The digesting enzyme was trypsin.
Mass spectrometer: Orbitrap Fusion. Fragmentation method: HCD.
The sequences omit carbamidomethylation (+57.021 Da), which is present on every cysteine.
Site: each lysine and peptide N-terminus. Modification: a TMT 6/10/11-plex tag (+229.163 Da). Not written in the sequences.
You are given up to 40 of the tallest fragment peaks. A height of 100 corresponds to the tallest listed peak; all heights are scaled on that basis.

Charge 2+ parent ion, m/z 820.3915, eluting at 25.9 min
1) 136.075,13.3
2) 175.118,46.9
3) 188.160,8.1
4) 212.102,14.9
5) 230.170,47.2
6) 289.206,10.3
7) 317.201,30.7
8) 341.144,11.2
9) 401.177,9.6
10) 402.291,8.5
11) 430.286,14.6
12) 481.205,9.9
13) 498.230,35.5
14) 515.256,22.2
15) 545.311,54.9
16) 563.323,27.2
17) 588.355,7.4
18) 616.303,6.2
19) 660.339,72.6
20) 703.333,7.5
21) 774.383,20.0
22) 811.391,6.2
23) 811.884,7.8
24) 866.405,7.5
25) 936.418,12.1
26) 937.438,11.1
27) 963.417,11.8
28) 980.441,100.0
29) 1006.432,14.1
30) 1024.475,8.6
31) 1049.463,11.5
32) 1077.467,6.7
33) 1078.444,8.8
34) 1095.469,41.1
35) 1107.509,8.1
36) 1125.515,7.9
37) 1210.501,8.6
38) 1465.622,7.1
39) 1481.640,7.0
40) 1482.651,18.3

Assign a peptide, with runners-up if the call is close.
SLDN[Deamidated]NYSTPNER (confidence 0.99)

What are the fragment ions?
y1+: 175.118
y4+: 515.256
y5+: 616.303
y6+: 703.333
y7+: 866.405
y8+: 980.441
y9+: 1095.469
y10+: 1210.501
b1+: 317.201
b2+: 430.286
b3+: 545.311
b4+: 660.339
b5+: 774.383
b6+: 937.438
b7+: 1024.475
b8+: 1125.515
y3-NH3+: 401.177
y4-NH3+: 498.230
y8-NH3+: 963.417
y9-H2O+: 1077.467
y9-NH3+: 1078.444
b8-H2O+: 1107.509
a1+: 289.206
a2+: 402.291
parent-H2O++: 811.391
parent-NH3++: 811.884
internal-PN: 212.102
internal-PNE: 341.144
imm. Y: 136.075
cleaved tag: 230.170

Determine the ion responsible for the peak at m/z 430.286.
At m/z 430.286 the ion is b2+, which denotes the first 2 residues (SL), charge 1+.

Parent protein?
Catenin delta-1 (CTNND1, O60716), residues 899 to 910.